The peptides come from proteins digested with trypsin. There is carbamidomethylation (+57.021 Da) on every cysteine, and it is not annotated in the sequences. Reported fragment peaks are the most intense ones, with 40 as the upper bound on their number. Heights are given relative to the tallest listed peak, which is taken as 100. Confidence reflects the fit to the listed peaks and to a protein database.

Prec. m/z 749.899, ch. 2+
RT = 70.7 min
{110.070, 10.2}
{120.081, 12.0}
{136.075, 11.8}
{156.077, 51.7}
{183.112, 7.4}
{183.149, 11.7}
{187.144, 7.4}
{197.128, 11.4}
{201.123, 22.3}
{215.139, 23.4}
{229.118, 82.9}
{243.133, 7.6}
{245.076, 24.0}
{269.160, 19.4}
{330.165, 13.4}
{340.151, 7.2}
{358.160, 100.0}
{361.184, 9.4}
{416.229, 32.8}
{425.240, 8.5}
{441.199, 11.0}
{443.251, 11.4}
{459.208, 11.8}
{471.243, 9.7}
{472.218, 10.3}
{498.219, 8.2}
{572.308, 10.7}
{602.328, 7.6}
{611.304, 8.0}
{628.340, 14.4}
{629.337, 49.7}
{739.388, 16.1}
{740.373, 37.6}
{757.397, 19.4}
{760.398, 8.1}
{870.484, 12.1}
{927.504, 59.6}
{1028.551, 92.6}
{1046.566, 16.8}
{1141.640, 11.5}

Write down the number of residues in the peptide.
Residue count: 14.

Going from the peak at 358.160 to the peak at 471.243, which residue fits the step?
The gap comes to 113.083. The residue that fits is leucine or isoleucine (L/I), residue mass 113.084.

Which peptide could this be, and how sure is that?
1) LDEITGIQGGVFIH | 99%

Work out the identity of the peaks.
110.070 is Imm-H, 120.081 is Imm-F, 156.077 is y1+, 187.144 is internal-IT-CO, 197.128 is internal-IT-H2O, 201.123 is a2+, 215.139 is internal-IT, 229.118 is b2+, 243.133 is internal-EI, 245.076 is internal-DE, 269.160 is y2+, 330.165 is a3+, 340.151 is b3-H2O+, 358.160 is b3+, 361.184 is internal-GGVF, 416.229 is y3+, 443.251 is a4+, 459.208 is internal-DEIT, 471.243 is b4+, 611.304 is b6-H2O+, 629.337 is y6+, 740.373 is y7-NH3+, 757.397 is y7+, 870.484 is y8+, 927.504 is y9+, 1028.551 is y10+, 1141.640 is y11+

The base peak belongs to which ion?
That peak, m/z 358.160, is b3+: the first 3 residues (LDE), charge 1+.